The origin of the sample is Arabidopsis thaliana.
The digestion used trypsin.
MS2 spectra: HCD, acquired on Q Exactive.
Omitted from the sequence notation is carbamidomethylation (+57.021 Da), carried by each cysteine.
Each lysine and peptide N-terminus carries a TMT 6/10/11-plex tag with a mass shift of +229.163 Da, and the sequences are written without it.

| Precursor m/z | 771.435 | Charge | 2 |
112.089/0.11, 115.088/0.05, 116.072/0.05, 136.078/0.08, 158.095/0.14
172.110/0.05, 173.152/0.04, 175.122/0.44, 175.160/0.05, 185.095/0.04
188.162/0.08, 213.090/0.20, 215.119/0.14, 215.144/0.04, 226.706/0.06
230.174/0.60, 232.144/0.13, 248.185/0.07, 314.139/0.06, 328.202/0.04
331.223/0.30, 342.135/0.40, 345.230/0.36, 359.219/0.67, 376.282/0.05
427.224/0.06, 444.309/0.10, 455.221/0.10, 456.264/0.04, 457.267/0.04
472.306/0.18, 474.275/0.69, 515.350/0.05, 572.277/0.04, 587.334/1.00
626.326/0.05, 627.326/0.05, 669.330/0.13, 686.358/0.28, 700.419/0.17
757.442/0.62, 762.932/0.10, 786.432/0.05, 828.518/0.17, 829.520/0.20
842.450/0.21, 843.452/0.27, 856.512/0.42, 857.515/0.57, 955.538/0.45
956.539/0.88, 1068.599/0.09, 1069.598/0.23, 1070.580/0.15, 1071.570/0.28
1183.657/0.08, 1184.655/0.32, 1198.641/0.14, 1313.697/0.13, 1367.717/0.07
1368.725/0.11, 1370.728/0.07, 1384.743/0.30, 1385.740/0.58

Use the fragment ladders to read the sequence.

A precursor at m/z 771.435 with charge 2+ means a neutral mass of 1540.855 Da.

y series (read from the C-terminus; start 19.018, water plus a proton):
y1 175.122: +156.104 = R
y2 232.144: +57.022 = G
y3 345.230: +113.086 = L/I
y4 474.275: +129.045 = E
y6 686.358: +212.083 = a gap consistent with D + P
y? 842.450: +156.092 = a gap consistent with R, or G + V
y? 955.538: +113.088 = L/I
y? 1183.657: +228.119 = a gap consistent with D + L/I, or E + V
Going from the last y ion to the whole peptide (MH+): 358.21 = E with the terminal +229.16

Take a proton (1.007) as the start and read the b series from the N-terminus:
b1 359.219: +358.212 = E with the terminal +229.16
b2 472.306: +113.087 = L/I
b3 587.334: +115.028 = D
b4 700.419: +113.085 = L/I
b5 757.442: +57.023 = G
b6 856.512: +99.070 = V
b8 1068.599: +212.087 = a gap consistent with D + P

From these steps alone: ELDLGV(212.087 Da)ELGR. L = Leu or Ile.

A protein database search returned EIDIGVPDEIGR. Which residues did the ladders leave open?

PD weighs 212.080, for the gap of 212.087.
Calculated mass 1540.830 Da; observed 1540.855 Da.

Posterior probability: 0.99
What each peak is: 112.09 -> immonium R-NH3; 158.10 -> y1-NH3; 175.12 -> y1; 185.10 -> internal PD-CO; 213.09 -> internal PD; 215.12 -> y2-NH3; 230.17 -> whole tag; 232.14 -> y2; 328.20 -> y3-NH3; 331.22 -> a1; 342.14 -> internal PDE; 345.23 -> y3; 359.22 -> b1; 444.31 -> a2; 455.22 -> internal PDEI; 456.26 -> y4-H2O; 472.31 -> b2; 474.28 -> y4; 572.28 -> y5-NH3; 587.33 -> b3; 669.33 -> y6-NH3; 686.36 -> y6; 700.42 -> b4; 757.44 -> b5; 828.52 -> a6; 842.45 -> y8; 856.51 -> b6; 955.54 -> y9; 1068.60 -> b8; 1183.66 -> y11